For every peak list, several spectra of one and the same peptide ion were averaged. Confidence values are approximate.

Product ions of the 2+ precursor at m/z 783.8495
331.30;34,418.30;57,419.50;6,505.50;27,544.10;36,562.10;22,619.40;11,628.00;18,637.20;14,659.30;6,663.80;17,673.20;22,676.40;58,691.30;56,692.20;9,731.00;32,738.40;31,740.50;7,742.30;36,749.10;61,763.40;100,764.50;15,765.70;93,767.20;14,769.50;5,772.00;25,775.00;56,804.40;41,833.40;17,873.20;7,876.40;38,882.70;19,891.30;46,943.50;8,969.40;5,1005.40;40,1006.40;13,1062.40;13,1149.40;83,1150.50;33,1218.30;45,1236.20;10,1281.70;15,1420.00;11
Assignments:
| m/z | ion |
|---|---|
| 331.30 | y3 |
| 418.30 | y4 |
| 505.50 | y5 |
| 619.40 | y6 |
| 676.40 | y7 |
| 763.40 | y8 |
| 876.40 | y9 |
| 1005.40 | y10 |
| 663.80 | y13++ |
| 562.10 | b5 |
| 691.30 | b6 |
| 804.40 | b7 |
| 891.30 | b8 |
| 1062.40 | b10 |
| 1149.40 | b11 |
| 659.30 | y7-NH3 |
| 544.10 | b5-H2O |
| 673.20 | b6-H2O |
| 873.20 | b8-H2O |
| 775.00 | prec-H2O++ |
| 692.20 | b6 iso1 |
| 764.50 | y8 iso1 |
| 1006.40 | y10 iso1 |
| 1150.50 | b11 iso1 |
Assignment: Q[Gln->pyro-Glu]EASYELSGNSSPSK - very high
Mods: cyclisation to pyroglutamate on Q1; Calculated mass: 1565.6845 Da; Matched intensity: 64%; Bonds covered: 9 of 14; Species: Schizosaccharomyces pombe; Stretches of unproven order: Q1-E2, A3-Y5, P13-K15

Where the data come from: The analysed material came from Schizosaccharomyces pombe. The fragments were produced by CID. Fragment masses are of low resolution, good to about 0.5 m/z.